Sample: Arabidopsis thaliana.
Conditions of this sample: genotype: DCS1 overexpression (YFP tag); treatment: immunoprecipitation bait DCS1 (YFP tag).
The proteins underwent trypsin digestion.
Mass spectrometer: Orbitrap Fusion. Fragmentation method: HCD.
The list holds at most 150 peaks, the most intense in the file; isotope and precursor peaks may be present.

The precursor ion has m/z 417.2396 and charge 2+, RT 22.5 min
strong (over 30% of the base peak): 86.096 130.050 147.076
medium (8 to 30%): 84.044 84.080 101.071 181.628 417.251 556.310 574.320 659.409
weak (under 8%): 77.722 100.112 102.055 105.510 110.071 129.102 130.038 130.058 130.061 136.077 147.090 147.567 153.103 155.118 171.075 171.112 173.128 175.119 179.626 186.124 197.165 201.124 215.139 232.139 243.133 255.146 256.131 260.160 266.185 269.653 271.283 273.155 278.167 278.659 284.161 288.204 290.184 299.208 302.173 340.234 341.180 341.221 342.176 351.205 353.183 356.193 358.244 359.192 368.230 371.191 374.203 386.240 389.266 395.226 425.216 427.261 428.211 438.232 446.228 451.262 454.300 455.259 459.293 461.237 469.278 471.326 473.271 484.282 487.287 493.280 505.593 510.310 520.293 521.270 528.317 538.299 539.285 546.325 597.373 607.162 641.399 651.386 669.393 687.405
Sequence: KGSITSIQ, 0.99
Formula: C35H64N10O13
Intensity explained: 74%
Bonds covered: 6 of 7
Taxon: Arabidopsis thaliana
Precursor neutral mass: 832.465 Da
Residues whose order the peaks leave open: K1-G2
Peak labels: y1 +Q (147.076), y2 +I (260.160), b2 +KG (186.124), b3 +S (273.155), b4 +I (386.240), b5 +T (487.287), b6 +S (574.320), b7 +I (687.405), y1-NH3 (130.050), y2-NH3 (243.133), b3-H2O (255.146), b3-NH3 (256.131), b4-H2O (368.230), b5-H2O (469.278), b6-H2O (556.310), b6-H2O++ (278.659), b7-H2O (669.393), a4 (358.244), a5 (459.293), a6 (546.325), a7 (659.409), int SI-CO (173.128), int SI (201.124), int IT (215.139), int SIT-H2O (284.161), int SIT (302.173), int GSIT (359.192), Q-NH3 immonium (84.044), K-NH3 immonium (84.080), L/I immonium (86.096), Q immonium (101.071)